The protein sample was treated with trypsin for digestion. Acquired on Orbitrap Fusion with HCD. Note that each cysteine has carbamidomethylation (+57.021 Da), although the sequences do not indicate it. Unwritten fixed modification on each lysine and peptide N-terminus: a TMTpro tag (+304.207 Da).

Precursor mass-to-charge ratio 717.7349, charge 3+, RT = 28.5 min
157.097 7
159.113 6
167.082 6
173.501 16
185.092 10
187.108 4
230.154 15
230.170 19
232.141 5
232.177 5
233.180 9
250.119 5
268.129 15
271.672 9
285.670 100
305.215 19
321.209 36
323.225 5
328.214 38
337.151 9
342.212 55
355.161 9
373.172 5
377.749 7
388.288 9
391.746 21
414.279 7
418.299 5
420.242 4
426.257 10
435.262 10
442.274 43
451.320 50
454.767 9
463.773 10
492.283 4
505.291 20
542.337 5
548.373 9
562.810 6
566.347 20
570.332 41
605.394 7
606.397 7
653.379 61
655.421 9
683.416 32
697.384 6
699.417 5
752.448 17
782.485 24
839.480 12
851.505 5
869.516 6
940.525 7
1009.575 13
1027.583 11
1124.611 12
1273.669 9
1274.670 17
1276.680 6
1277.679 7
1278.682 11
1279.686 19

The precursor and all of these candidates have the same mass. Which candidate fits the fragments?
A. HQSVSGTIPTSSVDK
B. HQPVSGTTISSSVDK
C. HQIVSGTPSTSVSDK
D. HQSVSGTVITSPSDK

C: HQIVSGTPSTSVSDK.

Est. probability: 0.99
Fragment ions:
157.10	int PS-CO
159.11	int VS-CO
167.08	int PS-H2O
185.09	int PS
187.11	int VS
285.67	b2++
305.22	intact tag
342.21	b3++
373.17	int PSTS
391.75	b4++
414.28	a1+
420.24	y5++
426.26	b5-H2O++
435.26	b5++
442.27	b1+
451.32	y1+
454.77	b6-H2O++
463.77	b6++
505.29	b7-H2O++
542.34	a2+
562.81	y8++
566.35	y2+
570.33	b2+
653.38	y3+
655.42	a3+
683.42	b3+
752.45	y4+
782.49	b4+
839.48	y5+
851.51	b5-H2O+
869.52	b5+
940.53	y6+
1009.58	b7-H2O+
1027.58	b7+
1124.61	y8+